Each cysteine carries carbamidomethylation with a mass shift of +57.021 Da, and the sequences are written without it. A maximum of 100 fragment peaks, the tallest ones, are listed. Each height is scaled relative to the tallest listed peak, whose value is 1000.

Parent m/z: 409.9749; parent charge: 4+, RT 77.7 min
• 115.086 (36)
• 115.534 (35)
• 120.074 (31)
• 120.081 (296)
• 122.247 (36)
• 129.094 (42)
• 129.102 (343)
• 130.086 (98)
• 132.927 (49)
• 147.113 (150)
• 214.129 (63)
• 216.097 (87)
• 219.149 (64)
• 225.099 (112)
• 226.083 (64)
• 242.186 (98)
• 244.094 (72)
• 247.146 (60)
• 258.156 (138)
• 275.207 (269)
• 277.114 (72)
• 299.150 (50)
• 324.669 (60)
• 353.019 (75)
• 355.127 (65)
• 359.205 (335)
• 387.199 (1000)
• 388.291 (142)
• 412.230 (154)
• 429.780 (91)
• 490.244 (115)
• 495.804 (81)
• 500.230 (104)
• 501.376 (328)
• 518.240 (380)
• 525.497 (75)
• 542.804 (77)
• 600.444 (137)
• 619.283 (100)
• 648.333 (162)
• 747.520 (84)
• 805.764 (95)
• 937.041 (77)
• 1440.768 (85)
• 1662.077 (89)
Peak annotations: 147.113 (y1) | 275.207 (y2) | 388.291 (y3) | 501.376 (y4) | 600.444 (y5) | 747.520 (y6) | 495.804 (y8++) | 258.156 (b2) | 387.199 (b3) | 518.240 (b4) | 129.102 (y1-H2O) | 130.086 (y1-NH3) | 429.780 (y7-H2O++) | 500.230 (b4-H2O) | 359.205 (a3) | 490.244 (a4) | 216.097 (internal-EN-CO) | 219.149 (internal-FV-CO) | 226.083 (internal-EN-H2O) | 242.186 (internal-IK) | 244.094 (internal-EN) | 247.146 (internal-FV) | 120.081 (F immonium)
Putative IDs: {"RTEMENEFVLIKK": "very strong, 99%"}
Chemical formula: C72H121N19O22S; Monoisotopic mass: 1635.8654 Da; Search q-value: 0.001; Protein match: Keratin, type II cytoskeletal 8 (KRT8, P05787); Protein positions: 186-198; Observed mass: 1635.870 Da

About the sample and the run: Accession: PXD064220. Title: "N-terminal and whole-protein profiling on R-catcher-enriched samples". Organism(s): Homo sapiens. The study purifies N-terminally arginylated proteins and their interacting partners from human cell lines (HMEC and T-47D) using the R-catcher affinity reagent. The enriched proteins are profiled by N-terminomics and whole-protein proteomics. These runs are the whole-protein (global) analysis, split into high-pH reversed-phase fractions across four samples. Experimental condition: material: cell line lysate, R-catcher-enriched proteins; treatment: R-catcher pull-down (N-terminal arginylation binder); extract: whole-protein tryptic digest, high-pH RPLC fractionated; fraction: high-pH fraction 03. Protease for the digest: trypsin. Setup: Q Exactive, HCD.